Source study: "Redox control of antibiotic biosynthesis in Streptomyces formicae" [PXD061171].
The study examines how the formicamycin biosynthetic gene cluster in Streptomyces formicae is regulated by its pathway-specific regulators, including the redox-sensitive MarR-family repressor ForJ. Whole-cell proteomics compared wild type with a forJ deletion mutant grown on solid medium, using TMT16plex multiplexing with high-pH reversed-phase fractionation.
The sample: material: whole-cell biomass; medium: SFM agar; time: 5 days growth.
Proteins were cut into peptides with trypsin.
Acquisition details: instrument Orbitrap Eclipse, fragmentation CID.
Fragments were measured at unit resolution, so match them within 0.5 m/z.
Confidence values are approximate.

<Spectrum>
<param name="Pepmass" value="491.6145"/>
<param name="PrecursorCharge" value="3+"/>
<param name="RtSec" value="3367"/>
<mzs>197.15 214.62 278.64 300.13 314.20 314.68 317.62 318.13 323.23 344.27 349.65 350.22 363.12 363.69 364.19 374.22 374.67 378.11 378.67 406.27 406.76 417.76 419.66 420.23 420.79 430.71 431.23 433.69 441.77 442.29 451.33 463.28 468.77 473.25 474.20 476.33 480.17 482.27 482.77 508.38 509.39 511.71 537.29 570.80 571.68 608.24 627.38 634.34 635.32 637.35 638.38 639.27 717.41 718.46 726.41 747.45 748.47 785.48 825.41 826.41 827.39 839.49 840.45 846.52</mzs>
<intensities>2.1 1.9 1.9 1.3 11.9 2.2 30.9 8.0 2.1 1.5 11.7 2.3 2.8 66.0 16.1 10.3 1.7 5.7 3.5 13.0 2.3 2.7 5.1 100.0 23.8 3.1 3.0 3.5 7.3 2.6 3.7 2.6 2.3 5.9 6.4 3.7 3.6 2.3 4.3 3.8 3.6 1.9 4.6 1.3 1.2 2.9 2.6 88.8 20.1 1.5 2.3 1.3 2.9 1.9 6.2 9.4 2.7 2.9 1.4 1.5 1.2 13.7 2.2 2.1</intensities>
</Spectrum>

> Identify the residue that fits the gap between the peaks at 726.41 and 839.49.
The separation is 113.08, consistent with leucine or isoleucine (L/I) at residue mass 113.08.

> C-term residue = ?
Arginine (R).

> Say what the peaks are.
ion	m/z
y4	480.17
y5	537.29
y6	634.34
y6^2	317.62
y7	747.45
y7^2	374.22
y8	846.52
b1	442.29
b4	627.38
b4^2	314.20
b5	726.41
b5^2	363.69
b6	839.49
b6^2	420.23
b7^2	468.77
y3-17	406.27
y4-17	463.28
y6 13C	635.32
y7 13C	748.47
b6 13C	840.45

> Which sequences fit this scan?
(+304.21)-HGGAVLPGGFTR 0.99

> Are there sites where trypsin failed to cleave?
The peptide contains none.

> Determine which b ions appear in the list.
b1, b4, b5, b6 and b7.

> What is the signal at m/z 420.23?
m/z 420.23 is identified as b6^2, representing the first 6 residues (HGGAVL), charge 2+.

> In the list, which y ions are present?
y4, y5, y6, y7 and y8.